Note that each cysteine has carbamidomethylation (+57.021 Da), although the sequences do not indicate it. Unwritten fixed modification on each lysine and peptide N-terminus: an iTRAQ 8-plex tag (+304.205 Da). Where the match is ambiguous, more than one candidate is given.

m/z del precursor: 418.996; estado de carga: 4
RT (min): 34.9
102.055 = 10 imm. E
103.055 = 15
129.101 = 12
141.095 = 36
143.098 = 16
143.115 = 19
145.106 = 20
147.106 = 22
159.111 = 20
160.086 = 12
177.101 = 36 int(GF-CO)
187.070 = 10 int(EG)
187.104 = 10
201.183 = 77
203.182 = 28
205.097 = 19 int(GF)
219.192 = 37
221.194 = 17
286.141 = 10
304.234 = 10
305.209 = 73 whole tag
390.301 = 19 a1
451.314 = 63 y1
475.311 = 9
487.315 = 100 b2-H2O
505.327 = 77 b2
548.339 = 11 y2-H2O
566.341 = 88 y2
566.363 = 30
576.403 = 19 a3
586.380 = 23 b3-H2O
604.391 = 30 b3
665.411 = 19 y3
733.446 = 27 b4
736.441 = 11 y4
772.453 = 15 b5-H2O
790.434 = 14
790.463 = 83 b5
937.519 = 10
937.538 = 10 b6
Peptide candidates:
1. LSVEGFAVDK | 99%
Modifications: only the fixed ones
Chemical formula: C62[13C]14H125N17[15N]2O22
Explained intensity: 64%
Observed mass: 1671.955 Da
Order taken from the database: L1-S2

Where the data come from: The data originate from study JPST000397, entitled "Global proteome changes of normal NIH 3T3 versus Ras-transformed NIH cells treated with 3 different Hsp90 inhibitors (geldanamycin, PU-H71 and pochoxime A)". Source organism: Mus musculus. Proteins were proteolysed with trypsin. These spectra were measured on TripleTOF 5600.